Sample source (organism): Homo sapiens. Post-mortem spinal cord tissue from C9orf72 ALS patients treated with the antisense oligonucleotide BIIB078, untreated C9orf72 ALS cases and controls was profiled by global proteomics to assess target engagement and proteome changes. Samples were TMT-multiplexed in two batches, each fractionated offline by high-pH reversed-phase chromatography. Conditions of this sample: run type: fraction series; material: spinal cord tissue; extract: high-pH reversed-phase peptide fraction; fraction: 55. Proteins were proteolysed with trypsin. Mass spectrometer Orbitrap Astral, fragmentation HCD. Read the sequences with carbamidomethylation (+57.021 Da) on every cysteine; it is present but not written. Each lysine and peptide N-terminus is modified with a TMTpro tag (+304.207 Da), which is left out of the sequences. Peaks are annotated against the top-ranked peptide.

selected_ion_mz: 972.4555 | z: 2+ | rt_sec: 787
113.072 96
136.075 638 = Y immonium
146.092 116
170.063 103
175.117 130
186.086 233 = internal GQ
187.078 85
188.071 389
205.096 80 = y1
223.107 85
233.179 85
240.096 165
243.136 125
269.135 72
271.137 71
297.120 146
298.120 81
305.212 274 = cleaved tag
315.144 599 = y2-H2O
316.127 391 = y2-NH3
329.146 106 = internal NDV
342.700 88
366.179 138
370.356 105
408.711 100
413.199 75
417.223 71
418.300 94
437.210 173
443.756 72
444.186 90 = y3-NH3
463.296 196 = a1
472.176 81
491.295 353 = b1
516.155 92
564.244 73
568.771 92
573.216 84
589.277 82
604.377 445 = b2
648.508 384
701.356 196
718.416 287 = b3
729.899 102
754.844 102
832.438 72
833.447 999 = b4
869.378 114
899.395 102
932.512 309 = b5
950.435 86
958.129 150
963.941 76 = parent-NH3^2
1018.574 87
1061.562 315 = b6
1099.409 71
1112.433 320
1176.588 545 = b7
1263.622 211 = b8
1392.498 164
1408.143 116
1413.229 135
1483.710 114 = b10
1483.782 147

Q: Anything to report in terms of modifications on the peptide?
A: No, none to report.

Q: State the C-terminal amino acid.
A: Tryptophan (W).

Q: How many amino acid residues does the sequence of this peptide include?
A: Residue count: 13.

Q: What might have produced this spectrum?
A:
1. WINDVEDSYGQQW	0.99

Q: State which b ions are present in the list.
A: b1, b2, b3, b4, b5, b6, b7, b8 and b10.